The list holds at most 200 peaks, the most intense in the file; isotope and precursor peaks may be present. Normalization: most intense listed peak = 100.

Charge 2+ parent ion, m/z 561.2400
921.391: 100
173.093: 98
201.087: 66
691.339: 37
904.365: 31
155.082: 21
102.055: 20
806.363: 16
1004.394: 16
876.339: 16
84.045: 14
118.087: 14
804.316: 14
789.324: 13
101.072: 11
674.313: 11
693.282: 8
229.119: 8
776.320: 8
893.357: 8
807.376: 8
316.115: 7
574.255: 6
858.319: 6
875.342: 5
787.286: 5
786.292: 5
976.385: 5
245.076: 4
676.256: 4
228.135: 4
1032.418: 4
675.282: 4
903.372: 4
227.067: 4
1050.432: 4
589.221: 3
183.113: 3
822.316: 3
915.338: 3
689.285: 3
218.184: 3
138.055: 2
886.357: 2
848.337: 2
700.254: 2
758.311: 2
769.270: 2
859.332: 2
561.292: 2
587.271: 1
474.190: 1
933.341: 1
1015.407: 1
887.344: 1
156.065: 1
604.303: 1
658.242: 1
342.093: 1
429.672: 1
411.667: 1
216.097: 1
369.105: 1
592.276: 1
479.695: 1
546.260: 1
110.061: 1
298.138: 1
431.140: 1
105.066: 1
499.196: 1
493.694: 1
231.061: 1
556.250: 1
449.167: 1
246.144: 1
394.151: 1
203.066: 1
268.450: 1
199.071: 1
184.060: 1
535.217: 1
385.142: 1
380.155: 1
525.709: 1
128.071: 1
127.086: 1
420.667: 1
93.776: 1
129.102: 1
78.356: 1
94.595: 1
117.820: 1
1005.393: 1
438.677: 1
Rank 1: AEDDSRDSQV - 99%
Modified residues: none
Elemental formula: C42H68N14O22
Precursor mass error: +1.9 ppm
Matched intensity: 74%
Protein match: LIM domain and actin-binding protein 1 (LIMA1, Q9UHB6)
Location: 339-348
Precursor neutral mass: 1120.465 Da
Order not fixed by the main ion series: R6-S8
Matched peaks:
m/z 118.087: y1
m/z 246.144: y2
m/z 604.303: y5
m/z 691.339: y6
m/z 806.363: y7
m/z 921.391: y8
m/z 1050.432: y9
m/z 201.087: b2
m/z 316.115: b3
m/z 431.140: b4
m/z 876.339: b8
m/z 438.677: b8++
m/z 1004.394: b9
m/z 228.135: y2-H2O
m/z 229.119: y2-NH3
m/z 587.271: y5-NH3
m/z 674.313: y6-NH3
m/z 903.372: y8-H2O
m/z 904.365: y8-NH3
m/z 1032.418: y9-H2O
m/z 858.319: b8-H2O
m/z 429.672: b8-H2O++
m/z 493.694: b9-H2O++
m/z 173.093: a2
m/z 848.337: a8
m/z 203.066: int DS
m/z 216.097: int SQ
m/z 227.067: int ED-H2O
m/z 231.061: int DD
m/z 245.076: int ED
m/z 84.045: E-H2O immonium
m/z 101.072: Q immonium
m/z 102.055: E immonium
m/z 1005.393: b9 isotope

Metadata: The biological source of the sample is Homo sapiens. The sample: extract: MHC class I immunoprecipitated peptides. The samples were not digested with a protease. The mass spectrometer was orbitrap.